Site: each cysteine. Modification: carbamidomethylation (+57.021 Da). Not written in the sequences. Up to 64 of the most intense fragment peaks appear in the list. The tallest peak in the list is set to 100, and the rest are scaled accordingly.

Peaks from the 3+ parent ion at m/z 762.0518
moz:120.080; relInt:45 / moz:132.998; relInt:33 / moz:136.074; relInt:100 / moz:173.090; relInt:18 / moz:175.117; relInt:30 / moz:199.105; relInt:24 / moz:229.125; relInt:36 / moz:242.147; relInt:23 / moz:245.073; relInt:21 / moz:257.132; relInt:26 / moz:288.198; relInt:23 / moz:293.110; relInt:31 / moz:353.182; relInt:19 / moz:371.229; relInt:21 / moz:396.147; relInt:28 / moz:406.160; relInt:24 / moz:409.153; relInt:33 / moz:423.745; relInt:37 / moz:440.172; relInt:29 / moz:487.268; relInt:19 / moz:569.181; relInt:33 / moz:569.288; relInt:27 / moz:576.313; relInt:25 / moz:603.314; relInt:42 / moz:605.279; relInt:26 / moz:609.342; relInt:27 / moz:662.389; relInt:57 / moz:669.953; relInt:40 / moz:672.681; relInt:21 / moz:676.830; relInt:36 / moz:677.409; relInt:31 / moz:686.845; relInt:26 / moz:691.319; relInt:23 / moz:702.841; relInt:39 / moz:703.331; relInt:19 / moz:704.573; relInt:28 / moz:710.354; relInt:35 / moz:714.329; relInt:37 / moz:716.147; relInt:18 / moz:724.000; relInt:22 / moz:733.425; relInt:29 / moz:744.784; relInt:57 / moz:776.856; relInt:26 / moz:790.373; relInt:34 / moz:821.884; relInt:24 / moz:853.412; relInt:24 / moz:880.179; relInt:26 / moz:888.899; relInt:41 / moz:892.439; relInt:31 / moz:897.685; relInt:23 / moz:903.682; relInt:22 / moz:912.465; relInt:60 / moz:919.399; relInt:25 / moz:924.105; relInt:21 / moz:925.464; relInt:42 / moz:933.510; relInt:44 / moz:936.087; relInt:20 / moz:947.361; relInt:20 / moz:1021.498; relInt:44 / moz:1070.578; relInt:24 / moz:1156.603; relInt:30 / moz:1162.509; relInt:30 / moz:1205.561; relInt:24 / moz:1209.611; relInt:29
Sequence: KPEVTDLEYFEEAANFLLR
Estimated confidence: highly likely
Lower-ranked matches: n/a
Chemical formula: C105H158N24O33; Theoretical neutral mass: 2283.1423 Da; Error: -3.8 ppm; Bonds covered: 7 of 18; Source protein: Bile acid-CoA:amino acid N-acyltransferase (BAAT, Q14032); Protein positions: 202-220; Precursor neutral mass: 2283.134 Da; Residues the ladder does not order: K1-E8, F10-E11, E12-A13, N15-L17
Peak labels: 136.074: immonium Y | 912.465: b8 | 662.389: y5 | 120.080: immonium F | 1021.498: y17-NH3^2+ | 933.510: y8 | 175.117: y1 | 733.425: y6 | 1209.611: y10 | 686.845: y11^2+ | 1205.561: b10-NH3 | 288.198: y2

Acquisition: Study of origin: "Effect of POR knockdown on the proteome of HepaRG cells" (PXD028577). The sample was sourced from Homo sapiens. Recorded for this sample: strain: HepaRG; material: differentiated HepaRG cells; genotype: vector control. The proteins were cleaved with trypsin. Tandem mass spectra were obtained on 6550 iFunnel Q-TOF LC/MS.